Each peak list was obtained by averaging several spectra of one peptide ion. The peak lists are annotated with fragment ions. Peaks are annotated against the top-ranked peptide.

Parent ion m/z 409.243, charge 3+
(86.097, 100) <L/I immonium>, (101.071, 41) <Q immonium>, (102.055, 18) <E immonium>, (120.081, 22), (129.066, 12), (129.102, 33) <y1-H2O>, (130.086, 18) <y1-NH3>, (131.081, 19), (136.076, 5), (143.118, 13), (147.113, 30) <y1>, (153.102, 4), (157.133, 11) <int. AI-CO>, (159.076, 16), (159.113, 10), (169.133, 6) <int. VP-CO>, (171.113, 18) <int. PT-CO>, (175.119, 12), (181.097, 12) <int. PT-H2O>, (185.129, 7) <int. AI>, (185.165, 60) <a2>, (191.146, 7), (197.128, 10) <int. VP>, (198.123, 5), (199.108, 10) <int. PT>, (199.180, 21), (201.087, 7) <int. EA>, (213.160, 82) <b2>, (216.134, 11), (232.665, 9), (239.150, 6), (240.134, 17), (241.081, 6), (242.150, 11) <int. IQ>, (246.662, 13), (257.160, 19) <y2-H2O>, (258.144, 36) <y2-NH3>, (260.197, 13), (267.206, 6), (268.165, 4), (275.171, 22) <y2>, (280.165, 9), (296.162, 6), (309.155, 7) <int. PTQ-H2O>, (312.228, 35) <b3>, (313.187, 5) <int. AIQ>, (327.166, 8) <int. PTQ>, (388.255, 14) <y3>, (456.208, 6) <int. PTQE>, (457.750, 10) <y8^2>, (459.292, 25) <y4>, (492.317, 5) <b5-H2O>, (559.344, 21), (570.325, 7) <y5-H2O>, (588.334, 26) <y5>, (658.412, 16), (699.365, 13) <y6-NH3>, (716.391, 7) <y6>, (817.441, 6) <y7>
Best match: VLVPTQEAIQK
Match confidence: 0.99
Calculated monoisotopic mass: 1224.7078 Da | Share of listed intensity explained: 72% | Bonds covered: 9 of 10 | Organism: Escherichia coli | Residues whose order the peaks leave open: V1-L2

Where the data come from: Sample source (organism): Escherichia coli. The peptide ions were fragmented by HCD.